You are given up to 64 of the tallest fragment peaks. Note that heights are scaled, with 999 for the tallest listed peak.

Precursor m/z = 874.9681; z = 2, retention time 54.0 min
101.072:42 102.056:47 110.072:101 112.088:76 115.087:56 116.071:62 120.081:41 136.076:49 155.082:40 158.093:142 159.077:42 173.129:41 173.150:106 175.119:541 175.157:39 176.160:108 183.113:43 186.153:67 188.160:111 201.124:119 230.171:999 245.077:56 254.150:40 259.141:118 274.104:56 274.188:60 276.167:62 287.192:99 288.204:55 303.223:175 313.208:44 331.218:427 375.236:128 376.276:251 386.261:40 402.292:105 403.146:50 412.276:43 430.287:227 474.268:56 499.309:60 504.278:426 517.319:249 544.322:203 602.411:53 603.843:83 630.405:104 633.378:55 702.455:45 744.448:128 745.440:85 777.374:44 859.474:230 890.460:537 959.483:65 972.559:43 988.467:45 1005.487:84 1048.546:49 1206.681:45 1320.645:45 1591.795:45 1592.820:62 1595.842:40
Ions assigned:
102.06,immonium E
112.09,immonium R-NH3
158.09,y1-NH3
159.08,internal-SA
173.13,internal-SL-CO
175.12,y1
183.11,internal-SL-H2O
201.12,internal-SL
230.17,intact tag
245.08,internal-DE
259.14,y2-NH3
274.10,internal-SAD
276.17,y2
303.22,a1
331.22,b1
375.24,y3
402.29,a2
403.15,internal-SADE
412.28,b2-H2O
430.29,b2
499.31,b3-H2O
504.28,y4
517.32,b3
602.41,a4
630.41,b4
744.45,b5
777.37,y7
859.47,b6
890.46,y8
972.56,b7
988.47,y9-NH3
1005.49,y9
Ranking:
1) [TMT6plex]-TVSLNN[Deamidated]LSADEVTR, 99%
Error: +3.5 ppm
Explained intensity: 71%
Bonds covered: 11 of 13
Taxon: Mus musculus
Measured neutral mass: 1747.922 Da

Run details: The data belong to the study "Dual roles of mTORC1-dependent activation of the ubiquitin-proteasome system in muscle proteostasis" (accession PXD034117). Species: Mus musculus. Proteins were subjected to digestion with trypsin. Instrument of acquisition: Q Exactive HF.